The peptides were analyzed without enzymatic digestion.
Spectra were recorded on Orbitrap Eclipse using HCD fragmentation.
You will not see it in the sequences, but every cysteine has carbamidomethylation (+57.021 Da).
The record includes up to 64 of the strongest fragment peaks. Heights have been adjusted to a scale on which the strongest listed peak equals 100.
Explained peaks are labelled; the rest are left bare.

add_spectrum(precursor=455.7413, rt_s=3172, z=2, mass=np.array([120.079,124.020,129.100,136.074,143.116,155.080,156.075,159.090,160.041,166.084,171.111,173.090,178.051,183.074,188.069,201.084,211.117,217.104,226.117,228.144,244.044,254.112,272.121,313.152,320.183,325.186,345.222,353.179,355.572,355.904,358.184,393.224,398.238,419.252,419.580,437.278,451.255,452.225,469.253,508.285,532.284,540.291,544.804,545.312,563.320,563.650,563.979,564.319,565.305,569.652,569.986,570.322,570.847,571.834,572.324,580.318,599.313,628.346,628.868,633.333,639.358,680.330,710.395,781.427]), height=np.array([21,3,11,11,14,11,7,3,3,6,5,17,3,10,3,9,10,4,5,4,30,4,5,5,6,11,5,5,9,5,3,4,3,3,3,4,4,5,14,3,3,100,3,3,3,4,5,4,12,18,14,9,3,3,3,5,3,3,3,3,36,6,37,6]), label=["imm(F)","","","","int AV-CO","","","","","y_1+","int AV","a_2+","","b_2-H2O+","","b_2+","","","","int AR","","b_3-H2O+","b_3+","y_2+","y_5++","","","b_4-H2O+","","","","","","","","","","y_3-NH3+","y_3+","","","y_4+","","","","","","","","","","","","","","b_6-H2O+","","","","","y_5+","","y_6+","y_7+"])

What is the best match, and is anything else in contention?
EAAVARFF
Est. probability: 99%
Not ruled out: nothing close

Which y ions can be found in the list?
y1, y2, y3, y4, y5, y6 and y7.

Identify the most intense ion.
The ion y_4+ accounts for m/z 540.291: the last 4 residues (ARFF), charge 1+.